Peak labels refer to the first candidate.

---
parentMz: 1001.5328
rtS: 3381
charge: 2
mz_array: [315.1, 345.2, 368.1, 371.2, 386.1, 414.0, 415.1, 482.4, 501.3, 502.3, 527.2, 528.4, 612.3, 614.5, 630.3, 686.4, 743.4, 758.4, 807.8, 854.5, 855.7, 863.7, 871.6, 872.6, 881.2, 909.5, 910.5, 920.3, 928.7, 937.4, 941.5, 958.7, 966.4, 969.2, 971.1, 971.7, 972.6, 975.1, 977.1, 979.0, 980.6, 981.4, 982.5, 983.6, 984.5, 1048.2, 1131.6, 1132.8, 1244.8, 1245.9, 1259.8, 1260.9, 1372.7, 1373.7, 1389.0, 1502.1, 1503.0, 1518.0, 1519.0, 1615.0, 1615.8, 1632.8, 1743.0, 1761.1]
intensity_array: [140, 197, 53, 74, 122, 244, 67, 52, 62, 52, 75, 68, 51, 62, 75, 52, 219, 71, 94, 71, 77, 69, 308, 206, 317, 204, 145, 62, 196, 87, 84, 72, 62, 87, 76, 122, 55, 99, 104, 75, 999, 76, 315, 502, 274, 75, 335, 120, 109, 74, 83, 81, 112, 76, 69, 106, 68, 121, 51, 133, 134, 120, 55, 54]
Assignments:
| m/z | ion |
|---|---|
| 983.6 | y8-NH3 |
| 1131.6 | y9 or b9 |
| 881.2 | y14(2+) |
| 871.6 | y7 or b7 |
| 743.4 | b6 |
| 928.7 | b15(2+) or y15-H2O(2+) |
| 1615.8 | b13 iso1 |
| 1615.0 | b13 |
| 1518.0 | y12 |
| 1632.8 | y13 |
| 1372.7 | b11 |
| 1244.8 | b10 |
| 1502.1 | b12 |
| 1259.8 | y10 |
| 1260.9 | y10 iso1 |
| 1373.7 | b11 iso1 |
| 1245.9 | b10 iso1 |
| 371.2 | y3-NH3 |
| 758.4 | y6 |
| 1389.0 | y11 |
| 1503.0 | b12 iso1 |
| 501.3 | y4 |
| 614.5 | b5 |
| 1761.1 | y14 |
| 612.3 | y5-H2O |
| 1519.0 | y12 iso1 |
Candidate sequences:
#1 [+57.0215]-ALKDEEKMELQEIQLK - 65%
#2 ALK[+57.0215]DEEKMELQEIQLK - 10%

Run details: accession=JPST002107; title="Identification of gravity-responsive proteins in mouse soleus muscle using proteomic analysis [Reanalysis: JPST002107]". Source organism: Mus musculus. Peptides were generated by digestion with trypsin. Instrument: LTQ Orbitrap Elite (fragmentation by CID). The fragment scans are low resolution (about ±0.5 m/z).